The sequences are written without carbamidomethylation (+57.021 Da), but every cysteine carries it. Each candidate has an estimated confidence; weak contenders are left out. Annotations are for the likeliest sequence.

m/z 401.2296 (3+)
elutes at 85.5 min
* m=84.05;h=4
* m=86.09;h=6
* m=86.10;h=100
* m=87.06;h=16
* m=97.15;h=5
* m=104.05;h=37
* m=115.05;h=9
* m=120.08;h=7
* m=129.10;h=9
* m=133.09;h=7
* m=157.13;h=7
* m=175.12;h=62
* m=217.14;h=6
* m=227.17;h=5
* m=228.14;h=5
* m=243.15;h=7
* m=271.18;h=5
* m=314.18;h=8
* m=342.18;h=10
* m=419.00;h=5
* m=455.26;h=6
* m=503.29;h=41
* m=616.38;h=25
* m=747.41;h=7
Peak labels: [(175.12, "y1 +R"), (503.29, "y4 +TNL"), (616.38, "y5 +L"), (747.41, "y6 +M"), (115.05, "b2 +GG"), (342.18, "b5 +GVA"), (455.26, "b6 +L"), (271.18, "y2-NH3"), (243.15, "y4-H2O++"), (87.06, "a2"), (314.18, "a5"), (228.14, "NL internal"), (86.10, "imm. L/I"), (104.05, "imm. M")]
First choice: GGGVALMLTNLR
Match confidence: 65%
Not ruled out: GGGVALMLTNIR (prob. 35%)
Observed mass: 1200.667 Da

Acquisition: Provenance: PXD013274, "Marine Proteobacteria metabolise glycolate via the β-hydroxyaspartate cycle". The biological source of the sample is Paracoccus denitrificans PD1222. Sample details: strain: PD1222; material: cells; time: mid-exponential phase; extract: SDS lysate, tryptic peptides (SP3). Proteins were digested with trypsin. Recorded on Q Exactive.